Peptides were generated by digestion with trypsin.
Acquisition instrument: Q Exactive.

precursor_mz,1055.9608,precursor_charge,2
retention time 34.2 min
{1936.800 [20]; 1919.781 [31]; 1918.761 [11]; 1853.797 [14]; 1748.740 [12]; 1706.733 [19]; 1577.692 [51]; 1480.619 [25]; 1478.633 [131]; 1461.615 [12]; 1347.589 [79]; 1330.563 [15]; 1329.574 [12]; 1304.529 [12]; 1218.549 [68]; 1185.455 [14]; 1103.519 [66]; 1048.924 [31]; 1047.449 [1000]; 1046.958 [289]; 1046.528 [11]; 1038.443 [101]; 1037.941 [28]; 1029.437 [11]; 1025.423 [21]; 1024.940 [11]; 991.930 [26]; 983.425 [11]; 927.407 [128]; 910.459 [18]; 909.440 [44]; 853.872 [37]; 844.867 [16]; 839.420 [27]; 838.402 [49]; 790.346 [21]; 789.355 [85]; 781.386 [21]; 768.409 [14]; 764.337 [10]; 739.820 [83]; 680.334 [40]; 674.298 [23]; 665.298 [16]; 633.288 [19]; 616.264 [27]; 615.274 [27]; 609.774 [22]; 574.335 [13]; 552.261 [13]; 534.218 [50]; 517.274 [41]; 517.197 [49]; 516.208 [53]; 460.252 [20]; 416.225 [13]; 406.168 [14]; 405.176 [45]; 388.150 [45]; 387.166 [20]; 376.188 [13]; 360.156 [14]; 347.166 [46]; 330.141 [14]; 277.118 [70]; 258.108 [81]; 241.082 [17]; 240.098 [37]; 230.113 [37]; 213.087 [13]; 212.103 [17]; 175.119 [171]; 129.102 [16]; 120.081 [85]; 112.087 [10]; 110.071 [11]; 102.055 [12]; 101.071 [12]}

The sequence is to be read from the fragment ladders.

The precursor has m/z 1055.9608 and charge 2+, which gives a neutral mass of 2109.907 Da.

With water plus a proton (19.018) as the starting point, the y ladder from the C-terminus reads:
y1 175.119: +156.101 = R
y3 347.166: +172.047 = a gap that may be D + G (this step gives no order)
y4 460.252: +113.086 = L/I
y5 517.274: +57.022 = G
y6 680.334: +163.060 = Y
y7 781.386: +101.052 = T
y8 838.402: +57.016 = G
y9 909.440: +71.038 = A
y10 1103.519: +194.079 = H(+57.02)
y11 1218.549: +115.030 = D
y12 1347.589: +129.040 = E
y13 1478.633: +131.044 = M
y14 1577.692: +99.059 = V
y15 1706.733: +129.041 = E
y16 1853.797: +147.064 = F
Step from the final y ion to the whole peptide (MH+): 257.12 = a gap that may be A + W, or E + Q (this step gives no order)

From a start of one proton (1.007), the b ions read from the N-terminal end:
b2 258.108: +257.101 = a gap that may be A + W, or C(+57.02) + P, or E + Q (this step gives no order)
b3 405.176: +147.068 = F
b4 534.218: +129.042 = E
b5 633.288: +99.070 = V
b ion 1936.800: +1303.512 = a gap that this step does not resolve
(MH+ - H2O) less the final b ion: 156.10 = R

Putting the steps together: [gap 257.101]FEVMEDH[Carbamidomethyl]AGTYGL[gap 172.047]R. This is not a full sequence. Read L as L or I.

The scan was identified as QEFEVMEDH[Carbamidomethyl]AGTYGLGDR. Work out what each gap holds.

257.101: QE, 257.101 by calculation
172.047: GD, 172.048 by calculation
Calculated mass 2109.906 Da; observed 2109.907 Da.

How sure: probable
Labelled peaks:
ion	m/z
y1+ +R	175.119
y3+ +GD	347.166
y4+ +L	460.252
y5+ +G	517.274
y6+ +Y	680.334
y7+ +T	781.386
y8+ +G	838.402
y9+ +A	909.440
y10+ +H[Carbamidomethyl]	1103.519
y10++	552.261
y11+ +D	1218.549
y11++	609.774
y12+ +E	1347.589
y12++	674.298
y13+ +M	1478.633
y13++	739.820
y14+ +V	1577.692
y14++	789.355
y15+ +E	1706.733
y15++	853.872
y16+ +F	1853.797
y16++	927.407
y17++ +E	991.930
b2+ +QE	258.108
b3+ +F	405.176
b4+ +E	534.218
b5+ +V	633.288
b17+	1936.800
y3-NH3+	330.141
y12-H2O+	1329.574
y12-H2O++	665.298
y13-NH3+	1461.615
y15-H2O++	844.867
y17-NH3++	983.425
b2-H2O+	240.098
b2-NH3+	241.082
b3-H2O+	387.166
b3-NH3+	388.150
b4-H2O+	516.208
b4-NH3+	517.197
b5-H2O+	615.274
b5-NH3+	616.264
b9-NH3+	1185.455
b17-NH3+	1919.781
a1+	101.071
a2+	230.113
parent-H2O++	1046.958
parent-NH3++	1047.449
int. EF	277.118
int. EVM	360.156
int. FEV	376.188
E immonium	102.055
H immonium	110.071
R-NH3 immonium	112.087
F immonium	120.081